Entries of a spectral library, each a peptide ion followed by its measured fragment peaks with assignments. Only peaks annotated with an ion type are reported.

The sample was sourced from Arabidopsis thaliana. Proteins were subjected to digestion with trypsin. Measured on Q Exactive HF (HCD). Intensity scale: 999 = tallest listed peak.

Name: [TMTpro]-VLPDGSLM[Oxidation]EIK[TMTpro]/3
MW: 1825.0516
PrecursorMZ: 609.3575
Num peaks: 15
102.055 86 imm. E
270.109 63 internal-PDG
305.214 190 tag ion
376.288 72 a1
404.283 376 b1
451.320 999 y1
517.366 647 b2
564.404 306 y2
675.437 64 y3-H2O
693.446 160 y3
729.446 94 b4
776.484 82 y4-CH4SO
786.469 93 b5
855.490 235 b6-H2O
873.500 247 b6
Estimated confidence: 0.99